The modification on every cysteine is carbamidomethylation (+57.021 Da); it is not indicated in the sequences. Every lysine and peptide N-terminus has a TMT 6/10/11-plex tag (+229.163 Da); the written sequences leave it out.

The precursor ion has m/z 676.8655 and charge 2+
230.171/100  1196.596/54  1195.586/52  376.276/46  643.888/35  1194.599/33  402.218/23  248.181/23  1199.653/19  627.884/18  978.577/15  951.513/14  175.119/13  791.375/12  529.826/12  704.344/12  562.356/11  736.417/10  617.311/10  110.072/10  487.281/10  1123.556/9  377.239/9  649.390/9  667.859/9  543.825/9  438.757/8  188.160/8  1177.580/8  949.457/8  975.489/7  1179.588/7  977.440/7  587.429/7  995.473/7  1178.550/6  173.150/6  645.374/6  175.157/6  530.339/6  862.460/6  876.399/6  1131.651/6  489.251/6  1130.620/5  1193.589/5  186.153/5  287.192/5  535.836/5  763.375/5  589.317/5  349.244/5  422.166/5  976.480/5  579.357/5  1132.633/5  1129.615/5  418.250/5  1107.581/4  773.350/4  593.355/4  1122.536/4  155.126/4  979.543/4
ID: GDSQSSWK 99%
Chemical formula: C53[13C]8H95N13[15N]2O19
Monoisotopic mass: 1351.7138 Da
Mass error: +2.0 ppm
Share of listed intensity explained: 35%
Source protein: von Willebrand factor (VWF, P04275)
Organism: Homo sapiens
Order taken from the database: none
Peak labels: y1 376.276, y2 562.356, y3 649.390, y4 736.417, y6 951.513, b1 287.192, b2 402.218, b3 489.251, b4 617.311, b5 704.344, b6 791.375, a4 589.317, a6 763.375, parent-H2O^2 667.859, cleaved tag 230.171

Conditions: Material from Homo sapiens was analysed. Sample conditions: run type: fraction series; material: synovial tissue; mixed groups: rheumatoid arthritis pools and osteoarthritis pools; extract: high pH reversed-phase peptide fraction. Peptides were generated by digestion with trypsin. Recorded with HCD fragmentation (instrument: Q Exactive).